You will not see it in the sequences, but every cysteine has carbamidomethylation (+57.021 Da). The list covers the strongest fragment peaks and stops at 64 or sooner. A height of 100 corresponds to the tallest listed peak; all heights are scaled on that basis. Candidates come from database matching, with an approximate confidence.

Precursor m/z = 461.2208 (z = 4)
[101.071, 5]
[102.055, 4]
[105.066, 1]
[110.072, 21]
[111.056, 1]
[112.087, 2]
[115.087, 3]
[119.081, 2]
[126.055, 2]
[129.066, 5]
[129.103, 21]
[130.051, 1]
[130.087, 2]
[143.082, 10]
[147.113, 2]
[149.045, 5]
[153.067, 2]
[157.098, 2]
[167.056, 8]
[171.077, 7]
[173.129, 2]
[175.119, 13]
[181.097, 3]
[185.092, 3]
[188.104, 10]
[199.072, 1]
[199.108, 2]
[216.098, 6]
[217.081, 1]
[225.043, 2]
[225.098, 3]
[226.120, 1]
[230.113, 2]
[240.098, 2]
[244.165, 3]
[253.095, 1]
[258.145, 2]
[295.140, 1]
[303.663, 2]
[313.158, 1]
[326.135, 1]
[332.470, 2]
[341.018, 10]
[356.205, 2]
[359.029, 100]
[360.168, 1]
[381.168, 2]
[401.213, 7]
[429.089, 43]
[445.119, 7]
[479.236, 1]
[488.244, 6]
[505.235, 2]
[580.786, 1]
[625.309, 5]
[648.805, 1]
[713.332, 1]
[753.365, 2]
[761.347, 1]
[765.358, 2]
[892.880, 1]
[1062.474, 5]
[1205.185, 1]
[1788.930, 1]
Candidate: NTPSQHSHSIQHSPER, probability 90%
Modifications: none
Formula: C75H116N28O27
Calculated mass: 1840.8565 Da
Precursor mass error: -1.3 ppm
Intensity explained: 25%
Precursor neutral mass: 1840.854 Da
Residues the ladder does not order: N1-T2, S4-I10, P14-E15
Peak assignments:
[101.071, 5] = imm. Q
[102.055, 4] = imm. E
[105.066, 1] = n/a
[110.072, 21] = imm. H
[111.056, 1] = n/a
[112.087, 2] = imm. R-NH3
[115.087, 3] = n/a
[119.081, 2] = n/a
[126.055, 2] = n/a
[129.066, 5] = n/a
[129.103, 21] = n/a
[130.051, 1] = n/a
[130.087, 2] = n/a
[143.082, 10] = n/a
[147.113, 2] = n/a
[149.045, 5] = n/a
[153.067, 2] = n/a
[157.098, 2] = n/a
[167.056, 8] = n/a
[171.077, 7] = n/a
[173.129, 2] = n/a
[175.119, 13] = y1
[181.097, 3] = n/a
[185.092, 3] = n/a
[188.104, 10] = a2
[199.072, 1] = b2-NH3
[199.108, 2] = n/a
[216.098, 6] = b2
[217.081, 1] = n/a
[225.043, 2] = n/a
[225.098, 3] = n/a
[226.120, 1] = n/a
[230.113, 2] = n/a
[240.098, 2] = n/a
[244.165, 3] = n/a
[253.095, 1] = n/a
[258.145, 2] = n/a
[295.140, 1] = b3-H2O
[303.663, 2] = n/a
[313.158, 1] = y5(2+)
[326.135, 1] = n/a
[332.470, 2] = n/a
[341.018, 10] = n/a
[356.205, 2] = n/a
[359.029, 100] = n/a
[360.168, 1] = n/a
[381.168, 2] = n/a
[401.213, 7] = y3
[429.089, 43] = n/a
[445.119, 7] = n/a
[479.236, 1] = n/a
[488.244, 6] = y4
[505.235, 2] = n/a
[580.786, 1] = y10-NH3(2+)
[625.309, 5] = y5
[648.805, 1] = y11-H2O(2+)
[713.332, 1] = y12-NH3(2+)
[753.365, 2] = y6
[761.347, 1] = b14-NH3(2+)
[765.358, 2] = y13(2+)
[892.880, 1] = n/a
[1062.474, 5] = n/a
[1205.185, 1] = n/a
[1788.930, 1] = n/a

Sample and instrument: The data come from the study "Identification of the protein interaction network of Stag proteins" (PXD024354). The sample was taken from Homo sapiens. The peptides result from digestion with trypsin. Instrument = Q Exactive. The software merged each recognised isotope cluster into one peak at charge 1.